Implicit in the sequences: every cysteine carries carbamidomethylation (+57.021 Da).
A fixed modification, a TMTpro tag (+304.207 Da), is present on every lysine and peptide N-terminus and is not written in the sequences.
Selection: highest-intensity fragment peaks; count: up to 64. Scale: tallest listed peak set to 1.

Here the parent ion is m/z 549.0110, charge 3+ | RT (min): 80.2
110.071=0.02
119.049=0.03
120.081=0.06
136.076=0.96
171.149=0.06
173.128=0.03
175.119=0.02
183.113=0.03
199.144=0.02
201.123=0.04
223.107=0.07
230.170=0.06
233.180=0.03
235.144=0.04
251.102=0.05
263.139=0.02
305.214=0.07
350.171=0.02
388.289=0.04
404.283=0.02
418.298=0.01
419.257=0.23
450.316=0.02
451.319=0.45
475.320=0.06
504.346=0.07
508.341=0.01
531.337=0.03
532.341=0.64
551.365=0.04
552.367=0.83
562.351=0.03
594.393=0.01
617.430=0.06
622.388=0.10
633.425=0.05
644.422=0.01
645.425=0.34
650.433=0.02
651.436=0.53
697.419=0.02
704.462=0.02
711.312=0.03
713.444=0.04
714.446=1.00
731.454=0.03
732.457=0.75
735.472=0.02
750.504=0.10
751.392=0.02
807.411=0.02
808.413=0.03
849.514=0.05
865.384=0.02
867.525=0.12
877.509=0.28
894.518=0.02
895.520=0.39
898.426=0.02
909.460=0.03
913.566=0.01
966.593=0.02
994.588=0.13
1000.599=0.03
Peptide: NLISYVVTK, probability 0.99
Chemical formula: C64[13C]14H131N13[15N]4O20
Calculated mass: 1644.0107 Da
Error: +0.3 ppm
Cleavages seen: 8 of 8
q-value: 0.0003
Neutral mass: 1644.011 Da
Order not shown by the fragments: none
Identified fragments:
- Y immonium, 136.076
- internal-VV-CO, 171.149
- internal-IS-CO, 173.128
- internal-IS-H2O, 183.113
- internal-VV, 199.144
- internal-IS, 201.123
- internal-SY-CO, 223.107
- internal-YV-CO, 235.144
- internal-SY, 251.102
- internal-YV, 263.139
- cleaved tag, 305.214
- internal-SYV, 350.171
- b1, 419.257
- y1, 451.319
- a2, 504.346
- b2, 532.341
- y2, 552.367
- a3, 617.430
- y3-H2O, 633.425
- b3, 645.425
- y3, 651.436
- a4, 704.462
- b4-H2O, 714.446
- b4, 732.457
- y4, 750.504
- a5, 867.525
- b5-H2O, 877.509
- b5, 895.520
- y5, 913.566
- a6, 966.593
- b6, 994.588
- y6, 1000.599

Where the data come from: The specimen is from Rattus norvegicus. Sample details: material: hippocampus; time: young adult (8 weeks old at start); tmt mix: ethanol gavage and water gavage rats; fraction: 21. Enzymatic digestion was performed using trypsin. Data were collected on Q Exactive HF.